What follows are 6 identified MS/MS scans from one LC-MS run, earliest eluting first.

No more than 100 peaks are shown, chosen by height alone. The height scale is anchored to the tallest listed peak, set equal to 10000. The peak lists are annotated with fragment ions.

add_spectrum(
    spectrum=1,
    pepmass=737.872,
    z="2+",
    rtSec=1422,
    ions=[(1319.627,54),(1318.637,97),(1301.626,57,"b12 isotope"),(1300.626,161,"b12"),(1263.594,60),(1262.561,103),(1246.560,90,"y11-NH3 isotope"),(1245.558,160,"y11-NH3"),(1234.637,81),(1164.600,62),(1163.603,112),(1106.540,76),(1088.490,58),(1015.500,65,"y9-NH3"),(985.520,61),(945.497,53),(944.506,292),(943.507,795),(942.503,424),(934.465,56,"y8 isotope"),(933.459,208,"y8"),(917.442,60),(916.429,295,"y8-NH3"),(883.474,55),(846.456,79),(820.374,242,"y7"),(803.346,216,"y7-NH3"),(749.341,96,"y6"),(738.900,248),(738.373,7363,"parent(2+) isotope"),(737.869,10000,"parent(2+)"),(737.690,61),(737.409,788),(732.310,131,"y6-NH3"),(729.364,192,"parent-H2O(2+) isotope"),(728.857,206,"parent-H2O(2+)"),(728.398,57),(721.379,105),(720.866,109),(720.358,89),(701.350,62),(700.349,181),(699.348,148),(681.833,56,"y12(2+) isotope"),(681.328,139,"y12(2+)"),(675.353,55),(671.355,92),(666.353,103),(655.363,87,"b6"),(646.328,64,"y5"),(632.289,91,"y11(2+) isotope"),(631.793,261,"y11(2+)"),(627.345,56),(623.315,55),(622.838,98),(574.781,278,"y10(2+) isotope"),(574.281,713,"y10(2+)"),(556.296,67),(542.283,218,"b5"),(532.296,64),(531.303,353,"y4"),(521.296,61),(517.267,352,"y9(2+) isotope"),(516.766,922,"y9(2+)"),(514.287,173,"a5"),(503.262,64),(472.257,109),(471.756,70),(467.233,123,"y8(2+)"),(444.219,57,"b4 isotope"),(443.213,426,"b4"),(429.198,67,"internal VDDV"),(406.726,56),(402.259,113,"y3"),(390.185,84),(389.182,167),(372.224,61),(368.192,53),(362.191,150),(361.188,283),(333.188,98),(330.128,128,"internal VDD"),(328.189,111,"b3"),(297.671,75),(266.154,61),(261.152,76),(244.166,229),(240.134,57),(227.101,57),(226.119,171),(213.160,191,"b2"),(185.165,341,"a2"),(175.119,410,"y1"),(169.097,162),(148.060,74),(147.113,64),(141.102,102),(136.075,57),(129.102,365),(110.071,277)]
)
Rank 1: LVDDVLACDEARR - 99%
Modified residues: none | Theoretical neutral mass: 1473.7246 Da | Backbone bonds with an ion: 11 of 12 | Species: Akkermansia muciniphila

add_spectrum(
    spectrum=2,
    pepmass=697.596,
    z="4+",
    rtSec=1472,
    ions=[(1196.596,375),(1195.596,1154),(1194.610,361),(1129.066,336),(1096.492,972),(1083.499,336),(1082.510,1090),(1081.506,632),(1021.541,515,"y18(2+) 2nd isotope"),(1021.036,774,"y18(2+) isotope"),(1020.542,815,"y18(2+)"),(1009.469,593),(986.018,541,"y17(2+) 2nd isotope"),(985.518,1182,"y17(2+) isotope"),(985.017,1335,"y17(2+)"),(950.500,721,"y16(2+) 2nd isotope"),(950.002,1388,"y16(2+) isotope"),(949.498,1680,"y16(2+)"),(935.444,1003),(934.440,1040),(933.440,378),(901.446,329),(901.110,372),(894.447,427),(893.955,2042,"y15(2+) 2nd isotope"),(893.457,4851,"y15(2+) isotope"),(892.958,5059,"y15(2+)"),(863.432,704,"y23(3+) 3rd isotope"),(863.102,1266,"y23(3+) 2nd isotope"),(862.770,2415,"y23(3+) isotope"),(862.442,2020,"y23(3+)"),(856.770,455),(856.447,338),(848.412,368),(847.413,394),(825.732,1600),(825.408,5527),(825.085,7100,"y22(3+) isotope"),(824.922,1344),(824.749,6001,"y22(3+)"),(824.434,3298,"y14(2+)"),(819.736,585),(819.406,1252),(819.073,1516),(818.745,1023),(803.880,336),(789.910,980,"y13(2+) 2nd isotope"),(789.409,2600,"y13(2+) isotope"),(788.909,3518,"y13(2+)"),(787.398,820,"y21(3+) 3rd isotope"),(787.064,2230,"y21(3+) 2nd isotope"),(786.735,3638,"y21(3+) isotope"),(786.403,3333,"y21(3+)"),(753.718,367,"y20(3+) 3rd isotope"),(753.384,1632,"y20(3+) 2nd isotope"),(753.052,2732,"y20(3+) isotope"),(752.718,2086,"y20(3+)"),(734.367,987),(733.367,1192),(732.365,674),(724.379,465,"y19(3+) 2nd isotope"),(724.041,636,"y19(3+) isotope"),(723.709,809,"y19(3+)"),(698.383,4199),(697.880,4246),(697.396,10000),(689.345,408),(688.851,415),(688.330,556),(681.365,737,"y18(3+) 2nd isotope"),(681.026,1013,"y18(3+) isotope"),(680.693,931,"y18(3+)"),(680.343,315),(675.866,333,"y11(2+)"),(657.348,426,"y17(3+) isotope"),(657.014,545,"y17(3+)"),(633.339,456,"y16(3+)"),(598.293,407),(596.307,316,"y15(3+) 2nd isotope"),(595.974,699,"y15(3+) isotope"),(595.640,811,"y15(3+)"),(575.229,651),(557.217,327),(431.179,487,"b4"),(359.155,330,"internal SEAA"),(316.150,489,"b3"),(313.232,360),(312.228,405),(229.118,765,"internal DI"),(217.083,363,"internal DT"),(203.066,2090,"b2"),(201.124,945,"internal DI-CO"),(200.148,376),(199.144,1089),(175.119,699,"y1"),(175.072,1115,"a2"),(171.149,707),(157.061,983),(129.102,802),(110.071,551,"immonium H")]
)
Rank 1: SDIDTSEAAIHAPETYAKARENLER - 99%
Modified residues: none | Theoretical neutral mass: 2786.3471 Da | Backbone bonds with an ion: 13 of 24 | Species: Akkermansia muciniphila

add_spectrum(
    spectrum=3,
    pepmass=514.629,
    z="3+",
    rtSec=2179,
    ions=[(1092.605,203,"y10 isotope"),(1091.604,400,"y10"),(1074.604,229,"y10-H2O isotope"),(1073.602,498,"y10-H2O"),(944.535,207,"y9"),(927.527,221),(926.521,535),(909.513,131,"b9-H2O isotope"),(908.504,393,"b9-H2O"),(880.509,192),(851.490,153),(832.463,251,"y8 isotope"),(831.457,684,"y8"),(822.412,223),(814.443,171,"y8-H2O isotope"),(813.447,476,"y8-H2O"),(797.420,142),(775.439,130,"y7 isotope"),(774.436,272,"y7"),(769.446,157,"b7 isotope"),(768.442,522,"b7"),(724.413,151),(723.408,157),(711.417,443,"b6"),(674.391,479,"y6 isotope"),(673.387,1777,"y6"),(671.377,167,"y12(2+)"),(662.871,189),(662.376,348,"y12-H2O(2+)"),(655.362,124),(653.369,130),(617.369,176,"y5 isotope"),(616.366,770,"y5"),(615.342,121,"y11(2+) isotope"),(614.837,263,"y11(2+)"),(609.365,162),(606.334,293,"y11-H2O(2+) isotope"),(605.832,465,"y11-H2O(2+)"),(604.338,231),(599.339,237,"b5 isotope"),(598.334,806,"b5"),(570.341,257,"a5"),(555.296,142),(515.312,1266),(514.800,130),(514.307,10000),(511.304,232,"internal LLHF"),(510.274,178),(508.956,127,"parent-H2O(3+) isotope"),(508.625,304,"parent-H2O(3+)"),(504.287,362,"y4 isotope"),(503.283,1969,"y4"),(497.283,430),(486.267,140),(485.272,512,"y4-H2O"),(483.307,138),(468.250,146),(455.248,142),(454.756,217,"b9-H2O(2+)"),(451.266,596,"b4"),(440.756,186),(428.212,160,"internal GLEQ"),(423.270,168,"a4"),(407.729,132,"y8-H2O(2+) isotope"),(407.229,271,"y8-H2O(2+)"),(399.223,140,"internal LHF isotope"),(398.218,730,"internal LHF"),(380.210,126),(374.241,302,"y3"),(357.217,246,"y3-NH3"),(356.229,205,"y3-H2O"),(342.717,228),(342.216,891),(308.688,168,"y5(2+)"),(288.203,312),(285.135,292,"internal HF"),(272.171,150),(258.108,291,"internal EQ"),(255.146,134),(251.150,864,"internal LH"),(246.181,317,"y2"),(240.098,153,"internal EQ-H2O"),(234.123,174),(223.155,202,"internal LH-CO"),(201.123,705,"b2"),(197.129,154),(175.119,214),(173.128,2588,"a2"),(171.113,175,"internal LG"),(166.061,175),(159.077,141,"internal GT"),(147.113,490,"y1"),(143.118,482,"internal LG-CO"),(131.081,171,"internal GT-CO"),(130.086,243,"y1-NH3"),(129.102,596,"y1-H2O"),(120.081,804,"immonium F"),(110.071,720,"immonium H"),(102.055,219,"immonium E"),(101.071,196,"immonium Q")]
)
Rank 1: SLLHFLGTGLEQVK - 99%
Modified residues: none | Theoretical neutral mass: 1540.8613 Da | Backbone bonds with an ion: 12 of 13 | Species: Akkermansia muciniphila

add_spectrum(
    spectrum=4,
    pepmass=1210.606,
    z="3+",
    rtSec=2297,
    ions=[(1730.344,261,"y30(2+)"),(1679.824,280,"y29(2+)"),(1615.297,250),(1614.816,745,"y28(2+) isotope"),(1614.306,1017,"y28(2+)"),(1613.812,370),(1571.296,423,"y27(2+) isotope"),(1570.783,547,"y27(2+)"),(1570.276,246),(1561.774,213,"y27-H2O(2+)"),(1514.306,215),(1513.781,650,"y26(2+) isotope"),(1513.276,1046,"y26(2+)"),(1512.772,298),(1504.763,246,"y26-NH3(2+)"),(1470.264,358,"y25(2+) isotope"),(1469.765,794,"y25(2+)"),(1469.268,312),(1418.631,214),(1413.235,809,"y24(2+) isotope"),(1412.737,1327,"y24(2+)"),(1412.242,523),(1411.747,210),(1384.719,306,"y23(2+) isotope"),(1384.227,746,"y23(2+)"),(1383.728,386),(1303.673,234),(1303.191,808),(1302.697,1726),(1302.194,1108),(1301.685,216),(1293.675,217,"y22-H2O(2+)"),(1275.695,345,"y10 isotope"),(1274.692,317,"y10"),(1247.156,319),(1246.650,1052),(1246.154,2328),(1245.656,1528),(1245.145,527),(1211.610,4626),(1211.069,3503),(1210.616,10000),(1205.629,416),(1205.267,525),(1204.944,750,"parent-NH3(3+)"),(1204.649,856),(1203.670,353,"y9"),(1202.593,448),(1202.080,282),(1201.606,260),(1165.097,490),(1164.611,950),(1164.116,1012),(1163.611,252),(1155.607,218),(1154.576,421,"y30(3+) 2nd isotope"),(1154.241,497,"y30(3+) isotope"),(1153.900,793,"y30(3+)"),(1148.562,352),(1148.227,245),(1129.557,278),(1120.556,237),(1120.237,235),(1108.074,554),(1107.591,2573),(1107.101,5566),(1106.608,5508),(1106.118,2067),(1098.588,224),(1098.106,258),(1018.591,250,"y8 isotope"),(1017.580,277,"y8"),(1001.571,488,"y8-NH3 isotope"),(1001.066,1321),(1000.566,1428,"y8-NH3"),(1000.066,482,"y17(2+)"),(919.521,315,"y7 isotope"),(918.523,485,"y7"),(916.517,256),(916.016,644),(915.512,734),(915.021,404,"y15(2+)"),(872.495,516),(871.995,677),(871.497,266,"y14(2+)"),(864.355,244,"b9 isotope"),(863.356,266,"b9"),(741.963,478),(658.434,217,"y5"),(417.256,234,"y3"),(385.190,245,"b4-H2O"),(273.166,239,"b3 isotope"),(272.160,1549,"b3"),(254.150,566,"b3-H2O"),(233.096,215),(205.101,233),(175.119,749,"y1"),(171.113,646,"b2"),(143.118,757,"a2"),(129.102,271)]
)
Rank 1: AVTMSDSNGYVYDP(ox)DGISPEKLAWVMELKNKR - 90%
Modified residues: oxidation on P14 | Theoretical neutral mass: 3628.7542 Da | Backbone bonds with an ion: 18 of 31 | Species: Akkermansia muciniphila

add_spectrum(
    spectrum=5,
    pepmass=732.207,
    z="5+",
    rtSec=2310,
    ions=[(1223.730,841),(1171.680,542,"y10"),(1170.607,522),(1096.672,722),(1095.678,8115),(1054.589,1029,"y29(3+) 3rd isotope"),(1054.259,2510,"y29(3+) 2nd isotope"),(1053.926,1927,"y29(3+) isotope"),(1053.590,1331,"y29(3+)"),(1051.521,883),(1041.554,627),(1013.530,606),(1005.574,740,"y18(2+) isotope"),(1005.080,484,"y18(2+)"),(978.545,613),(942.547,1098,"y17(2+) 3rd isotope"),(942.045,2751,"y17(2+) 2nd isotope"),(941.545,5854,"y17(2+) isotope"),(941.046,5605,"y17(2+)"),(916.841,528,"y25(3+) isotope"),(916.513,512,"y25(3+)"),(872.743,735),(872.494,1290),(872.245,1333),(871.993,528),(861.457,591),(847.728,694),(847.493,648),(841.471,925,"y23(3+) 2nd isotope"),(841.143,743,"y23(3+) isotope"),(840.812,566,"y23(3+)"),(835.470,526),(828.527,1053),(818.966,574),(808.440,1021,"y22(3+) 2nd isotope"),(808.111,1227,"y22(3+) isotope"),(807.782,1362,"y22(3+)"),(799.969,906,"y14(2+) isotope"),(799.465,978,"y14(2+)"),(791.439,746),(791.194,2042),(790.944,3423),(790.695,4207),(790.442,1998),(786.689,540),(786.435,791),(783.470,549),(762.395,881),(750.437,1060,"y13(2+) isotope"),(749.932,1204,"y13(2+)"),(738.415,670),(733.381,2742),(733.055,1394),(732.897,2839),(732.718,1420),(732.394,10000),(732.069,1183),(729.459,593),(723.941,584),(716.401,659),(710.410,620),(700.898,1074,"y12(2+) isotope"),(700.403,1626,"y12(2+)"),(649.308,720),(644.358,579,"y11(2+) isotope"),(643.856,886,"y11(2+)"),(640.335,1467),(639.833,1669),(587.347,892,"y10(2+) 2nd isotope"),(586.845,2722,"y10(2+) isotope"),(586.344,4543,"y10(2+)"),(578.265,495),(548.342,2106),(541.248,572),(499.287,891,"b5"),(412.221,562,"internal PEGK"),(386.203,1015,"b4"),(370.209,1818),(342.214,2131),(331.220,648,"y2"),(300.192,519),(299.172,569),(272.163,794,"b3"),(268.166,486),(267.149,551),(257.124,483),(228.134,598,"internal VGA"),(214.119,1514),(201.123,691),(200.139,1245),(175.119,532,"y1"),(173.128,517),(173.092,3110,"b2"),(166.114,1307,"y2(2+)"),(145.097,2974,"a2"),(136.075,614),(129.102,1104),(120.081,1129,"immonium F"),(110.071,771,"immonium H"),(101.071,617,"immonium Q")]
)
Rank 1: TAVNIPEGKNLVGAFHQPSVVVIDPTTLVTLDRR - 90%
Modified residues: none | Theoretical neutral mass: 3656.0050 Da | Backbone bonds with an ion: 16 of 33 | Species: Akkermansia muciniphila

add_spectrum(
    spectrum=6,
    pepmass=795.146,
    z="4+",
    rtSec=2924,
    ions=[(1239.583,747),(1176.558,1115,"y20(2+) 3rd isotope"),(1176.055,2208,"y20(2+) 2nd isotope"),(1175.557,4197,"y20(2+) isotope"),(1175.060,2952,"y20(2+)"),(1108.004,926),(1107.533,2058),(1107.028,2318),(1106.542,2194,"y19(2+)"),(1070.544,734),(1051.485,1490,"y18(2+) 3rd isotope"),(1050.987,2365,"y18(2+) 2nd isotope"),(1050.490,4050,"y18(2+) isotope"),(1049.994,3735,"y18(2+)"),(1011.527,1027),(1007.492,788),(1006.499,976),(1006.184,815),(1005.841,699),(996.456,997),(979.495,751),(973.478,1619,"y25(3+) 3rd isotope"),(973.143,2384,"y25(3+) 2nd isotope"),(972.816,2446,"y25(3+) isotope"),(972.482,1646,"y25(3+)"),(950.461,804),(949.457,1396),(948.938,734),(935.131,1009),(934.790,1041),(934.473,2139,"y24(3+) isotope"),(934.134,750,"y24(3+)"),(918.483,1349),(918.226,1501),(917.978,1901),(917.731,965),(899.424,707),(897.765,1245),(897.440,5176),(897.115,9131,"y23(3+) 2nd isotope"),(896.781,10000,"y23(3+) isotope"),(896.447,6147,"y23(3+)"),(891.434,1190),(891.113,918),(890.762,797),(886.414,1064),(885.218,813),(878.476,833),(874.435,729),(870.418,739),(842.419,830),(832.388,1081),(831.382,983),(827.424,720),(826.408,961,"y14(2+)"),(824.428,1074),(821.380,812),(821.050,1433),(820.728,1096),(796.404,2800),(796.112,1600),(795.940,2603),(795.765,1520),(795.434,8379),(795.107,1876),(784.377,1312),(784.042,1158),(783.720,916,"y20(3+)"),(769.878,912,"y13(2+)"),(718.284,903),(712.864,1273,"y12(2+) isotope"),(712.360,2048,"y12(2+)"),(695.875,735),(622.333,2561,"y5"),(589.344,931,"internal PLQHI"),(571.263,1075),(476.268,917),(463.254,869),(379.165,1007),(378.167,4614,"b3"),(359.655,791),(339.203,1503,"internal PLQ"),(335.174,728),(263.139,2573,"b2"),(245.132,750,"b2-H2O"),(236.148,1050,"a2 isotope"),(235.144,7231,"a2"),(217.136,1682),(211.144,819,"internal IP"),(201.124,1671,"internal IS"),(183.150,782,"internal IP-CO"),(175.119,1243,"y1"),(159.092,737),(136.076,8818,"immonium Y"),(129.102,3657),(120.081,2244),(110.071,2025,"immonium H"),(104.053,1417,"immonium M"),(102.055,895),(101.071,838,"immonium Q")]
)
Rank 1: YVDIPLQHISDNMLDAMQRVTDGNYIR - 99%
Modified residues: none | Theoretical neutral mass: 3176.5383 Da | Backbone bonds with an ion: 11 of 26 | Species: Akkermansia muciniphila

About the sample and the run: The specimen is from Akkermansia muciniphila ATCC BAA-835. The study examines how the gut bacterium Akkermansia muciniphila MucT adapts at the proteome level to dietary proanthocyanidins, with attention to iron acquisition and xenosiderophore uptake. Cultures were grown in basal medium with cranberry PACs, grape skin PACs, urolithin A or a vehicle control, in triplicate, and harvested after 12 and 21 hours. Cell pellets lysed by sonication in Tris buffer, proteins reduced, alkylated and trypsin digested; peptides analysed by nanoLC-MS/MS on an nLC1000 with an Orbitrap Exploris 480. Experimental condition: strain: MucT (ATCC BAA-835); material: cells; medium: basal medium; treatment: vehicle control; time: 12 h. The sample was digested using trypsin. MS2 spectra: HCD, acquired on Orbitrap Exploris 480.